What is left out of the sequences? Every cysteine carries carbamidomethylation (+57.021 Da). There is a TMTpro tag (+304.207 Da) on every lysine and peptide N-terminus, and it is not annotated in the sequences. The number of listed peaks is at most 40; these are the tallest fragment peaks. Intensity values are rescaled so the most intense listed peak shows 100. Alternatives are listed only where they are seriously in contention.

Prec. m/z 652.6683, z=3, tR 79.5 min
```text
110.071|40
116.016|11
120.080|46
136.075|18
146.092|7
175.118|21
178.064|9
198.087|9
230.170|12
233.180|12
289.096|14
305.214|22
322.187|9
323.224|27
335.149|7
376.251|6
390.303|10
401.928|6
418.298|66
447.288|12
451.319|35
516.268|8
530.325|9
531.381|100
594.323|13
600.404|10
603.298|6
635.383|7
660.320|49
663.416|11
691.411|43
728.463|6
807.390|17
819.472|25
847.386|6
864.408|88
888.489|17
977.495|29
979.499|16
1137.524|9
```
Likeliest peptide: LLCQCLGFGSGHFR
Confidence: 99%
Mods: only the fixed ones
Molecular formula: C80[13C]7H135N23[15N]2O22S2
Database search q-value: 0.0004
Residues whose order the peaks leave open: G11-H12
Assigned peaks:
immonium H: 110.07
immonium F: 120.08
y1+: 175.12
int CQ: 289.10
whole tag: 305.21
y2+: 322.19
a1+: 390.30
b1+: 418.30
y4+: 516.27
b2+: 531.38
y5+: 603.30
y6+: 660.32
a3+: 663.42
b3+: 691.41
y7+: 807.39
b4+: 819.47
y8-NH3+: 847.39
y8+: 864.41
y9+: 977.50
b5+: 979.50
y10+: 1137.52

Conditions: This sample is of Homo sapiens origin. For digestion, trypsin was used. Acquisition: HCD on Orbitrap Exploris 480.